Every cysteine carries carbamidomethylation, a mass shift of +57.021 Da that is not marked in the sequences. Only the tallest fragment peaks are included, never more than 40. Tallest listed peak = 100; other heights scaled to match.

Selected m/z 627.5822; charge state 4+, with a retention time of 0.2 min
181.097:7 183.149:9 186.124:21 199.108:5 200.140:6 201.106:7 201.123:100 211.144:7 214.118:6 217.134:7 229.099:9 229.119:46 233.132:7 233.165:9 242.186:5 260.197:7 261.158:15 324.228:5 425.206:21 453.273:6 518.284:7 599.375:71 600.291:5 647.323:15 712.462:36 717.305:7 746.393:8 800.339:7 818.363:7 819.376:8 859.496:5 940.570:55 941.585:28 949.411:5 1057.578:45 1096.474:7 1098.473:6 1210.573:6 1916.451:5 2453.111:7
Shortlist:
#1 MRHYETMFILKPTLVEEEIK 0.99
PTMs: none
Elemental formula: C114H183N27O32S2
Calculated mass: 2506.2964 Da
Error: +1.3 ppm
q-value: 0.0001
Neutral mass: 2506.300 Da
Peak identities:
- 242.186: y2-H2O
- 260.197: y2
- 425.206: b3
- 518.284: y4
- 647.323: y5
- 717.305: b5
- 746.393: y6
- 800.339: b6-H2O
- 818.363: b6
- 949.411: b7
- 1057.578: y9
- 1096.474: b8

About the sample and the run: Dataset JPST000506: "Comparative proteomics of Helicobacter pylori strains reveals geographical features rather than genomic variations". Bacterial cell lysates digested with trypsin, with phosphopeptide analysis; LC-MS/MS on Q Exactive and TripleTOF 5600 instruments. Recorded for this sample: organism: Helicobacter pylori. The sample was digested using trypsin.